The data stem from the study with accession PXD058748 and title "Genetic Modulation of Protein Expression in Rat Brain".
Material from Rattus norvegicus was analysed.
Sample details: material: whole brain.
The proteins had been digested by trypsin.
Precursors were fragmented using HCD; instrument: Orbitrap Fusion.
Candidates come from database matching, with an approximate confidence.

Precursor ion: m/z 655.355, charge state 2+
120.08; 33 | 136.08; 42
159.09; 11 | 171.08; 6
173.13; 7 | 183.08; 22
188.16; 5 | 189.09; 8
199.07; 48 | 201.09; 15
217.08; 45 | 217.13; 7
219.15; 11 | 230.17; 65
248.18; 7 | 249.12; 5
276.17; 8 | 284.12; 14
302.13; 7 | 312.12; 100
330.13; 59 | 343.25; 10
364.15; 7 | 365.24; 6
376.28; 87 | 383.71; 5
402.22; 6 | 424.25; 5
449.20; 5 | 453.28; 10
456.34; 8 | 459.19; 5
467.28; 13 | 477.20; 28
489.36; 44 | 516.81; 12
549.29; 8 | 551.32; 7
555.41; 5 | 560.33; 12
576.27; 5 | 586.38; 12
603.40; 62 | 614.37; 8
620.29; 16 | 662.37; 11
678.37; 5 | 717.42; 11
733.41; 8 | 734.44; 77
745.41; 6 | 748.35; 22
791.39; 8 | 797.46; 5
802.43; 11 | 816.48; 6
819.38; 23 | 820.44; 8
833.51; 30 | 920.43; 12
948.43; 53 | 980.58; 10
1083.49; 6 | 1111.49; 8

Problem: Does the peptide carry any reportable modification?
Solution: Affirmative: acetylation on the N-terminus and a TMT 6/10/11-plex tag on K9.

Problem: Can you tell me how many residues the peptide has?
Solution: It has 9 residues.

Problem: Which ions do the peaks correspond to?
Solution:
* 376.28 = y1
* 489.36 = y2
* 603.40 = y3
* 734.44 = y4
* 833.51 = y5
* 980.58 = y6
* 201.09 = b2
* 330.13 = b3
* 477.20 = b4
* 576.27 = b5
* 586.38 = y3-NH3
* 717.42 = y4-NH3
* 816.48 = y5-NH3
* 183.08 = b2-H2O
* 312.12 = b3-H2O
* 459.19 = b4-H2O
* 302.13 = a3
* 449.20 = a4
* 189.09 = int SE-CO
* 199.07 = int SE-H2O
* 217.08 = int SE
* 364.15 = int SEF
* 120.08 = F immonium
* 230.17 = intact tag

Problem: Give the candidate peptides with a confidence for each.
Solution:
1. [+42.0106]-ASEFVMNLK[+229.1629] (very high)